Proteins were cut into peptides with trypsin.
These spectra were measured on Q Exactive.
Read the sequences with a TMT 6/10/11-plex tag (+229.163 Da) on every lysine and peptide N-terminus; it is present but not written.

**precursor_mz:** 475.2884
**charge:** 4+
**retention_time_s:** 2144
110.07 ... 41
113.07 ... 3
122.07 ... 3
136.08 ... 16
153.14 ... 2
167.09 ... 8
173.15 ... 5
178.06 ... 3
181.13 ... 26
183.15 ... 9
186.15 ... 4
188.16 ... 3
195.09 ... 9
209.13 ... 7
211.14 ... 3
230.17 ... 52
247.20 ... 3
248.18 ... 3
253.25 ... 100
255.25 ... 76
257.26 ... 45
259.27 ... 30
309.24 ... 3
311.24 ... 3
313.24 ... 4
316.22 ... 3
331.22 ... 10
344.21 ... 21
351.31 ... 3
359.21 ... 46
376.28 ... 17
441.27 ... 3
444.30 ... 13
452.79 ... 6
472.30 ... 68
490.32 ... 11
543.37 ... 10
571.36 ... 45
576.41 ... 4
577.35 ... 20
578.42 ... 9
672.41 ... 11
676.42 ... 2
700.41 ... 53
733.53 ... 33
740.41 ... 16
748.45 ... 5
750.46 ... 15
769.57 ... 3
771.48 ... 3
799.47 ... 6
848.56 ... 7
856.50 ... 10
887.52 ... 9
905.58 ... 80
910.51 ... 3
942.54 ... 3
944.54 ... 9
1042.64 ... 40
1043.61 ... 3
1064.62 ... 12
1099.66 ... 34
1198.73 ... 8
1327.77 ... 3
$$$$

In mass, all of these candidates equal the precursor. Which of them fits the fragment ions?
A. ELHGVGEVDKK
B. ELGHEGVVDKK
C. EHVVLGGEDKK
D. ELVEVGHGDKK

Choose D, ELVEVGHGDKK.

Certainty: 0.99
Annotation:
376.28  y1
733.53  y2
848.56  y3
905.58  y4
1042.64  y5
1099.66  y6
1198.73  y7
1327.77  y8
359.21  b1
472.30  b2
571.36  b3
700.41  b4
799.47  b5
856.50  b6
331.22  a1
444.30  a2
543.37  a3
672.41  a4
771.48  a5
167.09  internal-GH-28
195.09  internal-GH
441.27  internal-LVEV
110.07  Imm-H
230.17  cleaved tag